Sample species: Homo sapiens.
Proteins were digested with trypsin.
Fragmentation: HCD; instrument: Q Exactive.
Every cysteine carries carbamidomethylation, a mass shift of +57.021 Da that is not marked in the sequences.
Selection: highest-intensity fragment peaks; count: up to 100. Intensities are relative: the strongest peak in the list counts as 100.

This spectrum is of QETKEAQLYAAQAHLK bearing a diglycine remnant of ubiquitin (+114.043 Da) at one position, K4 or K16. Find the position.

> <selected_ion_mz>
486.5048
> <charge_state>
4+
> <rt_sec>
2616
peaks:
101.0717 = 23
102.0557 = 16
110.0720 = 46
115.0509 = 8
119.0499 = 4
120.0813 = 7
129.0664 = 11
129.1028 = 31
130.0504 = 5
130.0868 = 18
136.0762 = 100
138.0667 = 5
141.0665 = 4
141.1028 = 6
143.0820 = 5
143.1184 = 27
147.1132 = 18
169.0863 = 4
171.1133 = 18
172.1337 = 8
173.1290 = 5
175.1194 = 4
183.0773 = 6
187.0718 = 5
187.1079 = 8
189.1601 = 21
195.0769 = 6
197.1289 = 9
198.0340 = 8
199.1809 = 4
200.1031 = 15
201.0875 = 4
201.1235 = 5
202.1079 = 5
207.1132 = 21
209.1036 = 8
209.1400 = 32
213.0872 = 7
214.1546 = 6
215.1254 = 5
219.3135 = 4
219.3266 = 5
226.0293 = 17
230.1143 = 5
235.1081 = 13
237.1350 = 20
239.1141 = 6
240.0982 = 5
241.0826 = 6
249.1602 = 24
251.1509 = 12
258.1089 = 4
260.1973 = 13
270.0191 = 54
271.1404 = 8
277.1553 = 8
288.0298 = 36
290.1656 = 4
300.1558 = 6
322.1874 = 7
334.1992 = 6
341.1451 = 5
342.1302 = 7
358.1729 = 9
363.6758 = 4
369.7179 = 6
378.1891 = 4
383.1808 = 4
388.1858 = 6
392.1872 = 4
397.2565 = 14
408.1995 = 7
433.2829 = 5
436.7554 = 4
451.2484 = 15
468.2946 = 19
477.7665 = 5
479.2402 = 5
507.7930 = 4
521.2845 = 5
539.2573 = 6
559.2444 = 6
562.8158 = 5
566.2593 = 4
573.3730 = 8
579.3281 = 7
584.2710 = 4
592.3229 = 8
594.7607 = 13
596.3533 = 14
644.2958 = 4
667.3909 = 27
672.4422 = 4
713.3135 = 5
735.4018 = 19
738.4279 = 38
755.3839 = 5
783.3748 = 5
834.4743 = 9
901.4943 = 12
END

The site that agrees with y4 at 468.2946, y6 at 667.3909 and y7 at 738.4279 is K4 and not K16. The modification sits at K4, so the peptide is QETK[GG]EAQLYAAQAHLK.

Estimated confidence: 99%
Peak labels:
- 136.0762: immonium Y
- 110.0720: immonium H
- 738.4279: y7
- 129.1028: y1-H2O
- 667.3909: y6
- 101.0717: a1
- 468.2946: y4
- 130.0868: y1-NH3
- 147.1132: y1
- 102.0557: immonium E
- 451.2484: y8²⁺
- 397.2565: y3
- 596.3533: y5
- 260.1973: y2
- 901.4943: y8
- 271.1404: internal AAQ
- 579.3281: y5-NH3
- 408.1995: internal AQAH
- 322.1874: internal AHL
- 342.1302: b3-NH3
- 334.1992: y6²⁺
- 241.0826: b2-NH3
- 369.7179: y7²⁺
- 713.3135: b5-NH3
- 230.1143: a2
- 240.0982: b2-H2O
- 341.1451: b3-H2O
- 392.1872: b6-H2O²⁺
- 258.1089: b2
- 290.1656: y5-NH3²⁺
- 584.2710: b4-NH3
- 507.7930: y9²⁺